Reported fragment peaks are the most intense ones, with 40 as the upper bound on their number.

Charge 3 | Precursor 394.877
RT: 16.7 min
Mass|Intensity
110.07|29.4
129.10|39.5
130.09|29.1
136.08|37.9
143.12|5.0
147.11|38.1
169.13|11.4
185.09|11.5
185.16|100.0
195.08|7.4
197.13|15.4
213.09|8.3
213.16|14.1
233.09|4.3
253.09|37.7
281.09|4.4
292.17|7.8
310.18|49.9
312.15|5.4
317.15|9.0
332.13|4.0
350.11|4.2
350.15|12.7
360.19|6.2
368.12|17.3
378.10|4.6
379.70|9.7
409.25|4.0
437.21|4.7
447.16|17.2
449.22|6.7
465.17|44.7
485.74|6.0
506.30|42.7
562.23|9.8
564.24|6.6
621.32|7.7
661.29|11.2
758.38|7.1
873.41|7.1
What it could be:
- LVPDHDPVYK - high, 99%
Monoisotopic mass: 1181.6081 Da | Backbone bonds with an ion: 8 of 9 | Observed mass: 1181.609 Da | Order taken from the database: L1-V2
Identified fragments:
185.16,a2
310.18,y2
465.17,internal PDHD
506.30,y4
129.10,y1-H2O
147.11,y1
136.08,Imm-Y
253.09,internal DH
110.07,Imm-H
130.09,y1-NH3
368.12,internal DHD
197.13,internal VP
213.16,b2
350.15,internal PDH
185.09,internal PD-CO
169.13,internal VP-CO
661.29,internal PDHDPV
562.23,internal PDHDP
379.70,y6++
213.09,internal PD
292.17,y2-H2O
621.32,y5
873.41,y7
758.38,y6
449.22,internal VPDH
360.19,internal PVY
485.74,y8++
312.15,internal VPD
437.21,y7++
409.25,y3

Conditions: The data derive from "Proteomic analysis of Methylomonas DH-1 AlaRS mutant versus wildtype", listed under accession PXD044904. Sample from Methylomonas sp. Sample conditions: strain: DH-1; material: cells; medium: nitrate mineral salts medium with 20% methane. The proteins underwent trypsin digestion. Fragmentation: HCD; instrument: Q Exactive Plus.